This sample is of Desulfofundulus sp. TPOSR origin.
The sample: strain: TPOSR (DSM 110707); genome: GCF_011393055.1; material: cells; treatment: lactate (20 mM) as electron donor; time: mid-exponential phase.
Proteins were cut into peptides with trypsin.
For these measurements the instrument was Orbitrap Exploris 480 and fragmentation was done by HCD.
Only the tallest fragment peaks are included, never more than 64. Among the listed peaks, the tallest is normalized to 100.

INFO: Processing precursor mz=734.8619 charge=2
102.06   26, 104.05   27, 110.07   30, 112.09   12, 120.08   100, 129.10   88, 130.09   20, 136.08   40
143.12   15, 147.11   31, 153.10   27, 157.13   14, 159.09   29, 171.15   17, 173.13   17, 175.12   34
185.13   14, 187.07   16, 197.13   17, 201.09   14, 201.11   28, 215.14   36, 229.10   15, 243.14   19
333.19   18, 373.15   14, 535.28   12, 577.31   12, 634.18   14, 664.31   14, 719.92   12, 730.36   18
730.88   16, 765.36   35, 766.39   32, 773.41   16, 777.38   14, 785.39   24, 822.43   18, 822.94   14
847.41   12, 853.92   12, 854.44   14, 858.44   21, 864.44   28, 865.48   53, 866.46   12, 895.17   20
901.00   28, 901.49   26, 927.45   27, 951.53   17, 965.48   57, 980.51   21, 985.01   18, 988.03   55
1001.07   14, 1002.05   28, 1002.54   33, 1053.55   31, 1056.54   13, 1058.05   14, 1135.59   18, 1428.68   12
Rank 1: EGFGLTVTEAMWK 99%
Precursor error: +1.7 ppm; Matched intensity: 34%; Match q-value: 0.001; Protein: Trehalose synthase (ADP-glucose) (SAMN02745219_00154, A0A1M6AI09); Measured neutral mass: 1467.709 Da; Residues the ladder does not order: E1-G2, G4-L5, E9-M11
Ions assigned:
  147.11 y1
  333.19 y2
  664.31 y5
  765.36 y6
  864.44 y7
  965.48 y8
  1135.59 y10
  187.07 b2
  129.10 y1-18
  130.09 y1-17
  847.41 y7-17
  373.15 b4-18
  102.06 a1
  104.05 M immonium
  120.08 F immonium
  159.09 W immonium